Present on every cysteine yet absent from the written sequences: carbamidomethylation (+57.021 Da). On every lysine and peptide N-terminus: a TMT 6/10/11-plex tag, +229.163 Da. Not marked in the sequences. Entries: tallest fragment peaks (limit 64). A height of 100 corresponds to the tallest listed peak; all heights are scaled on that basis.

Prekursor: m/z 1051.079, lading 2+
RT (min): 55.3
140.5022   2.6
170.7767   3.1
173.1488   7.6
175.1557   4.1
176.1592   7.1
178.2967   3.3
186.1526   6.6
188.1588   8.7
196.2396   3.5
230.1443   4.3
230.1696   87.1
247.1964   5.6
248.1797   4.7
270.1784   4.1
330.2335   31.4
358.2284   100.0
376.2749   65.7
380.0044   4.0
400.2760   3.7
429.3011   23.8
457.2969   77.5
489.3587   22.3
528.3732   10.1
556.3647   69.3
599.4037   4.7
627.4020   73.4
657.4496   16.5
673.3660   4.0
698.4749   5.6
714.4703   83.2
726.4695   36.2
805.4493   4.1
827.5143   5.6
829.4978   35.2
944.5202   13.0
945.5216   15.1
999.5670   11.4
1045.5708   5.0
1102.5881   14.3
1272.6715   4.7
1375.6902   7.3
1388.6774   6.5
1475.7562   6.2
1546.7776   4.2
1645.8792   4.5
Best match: QVVAVTGDGTN(deam)DGPALK 0.99
Modifications: deamidation on N11
Monoisotopic mass: 2100.1468 Da
Share of listed intensity explained: 89%
Backbone bonds with an ion: 14 of 16
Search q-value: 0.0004
Annotation: intact tag = 230.1696; VVA internal = 270.1784; a1 = 330.2335; b1 = 358.2284; y1 = 376.2749; a2 = 429.3011; b2 = 457.2969; y2 = 489.3587; a3 = 528.3732; b3 = 556.3647; a4 = 599.4037; b4 = 627.4020; y4 = 657.4496; a5 = 698.4749; y5 = 714.4703; b5 = 726.4695; b6 = 827.5143; y6 = 829.4978; y7 = 944.5202; y7 iso1 = 945.5216; b8 = 999.5670; y8 = 1045.5708; y9 = 1102.5881; b11 = 1272.6715; y12 = 1375.6902

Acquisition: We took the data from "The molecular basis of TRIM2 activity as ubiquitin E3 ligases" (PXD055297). Species in the dataset: Homo sapiens and Mus musculus. Recorded for this sample: method: TMT isobaric labelling, high pH reversed-phase fractionation, nanoLC-MS/MS DDA; fraction: fraction 10. The peptides come from proteins digested with trypsin. Ions fragmented via HCD.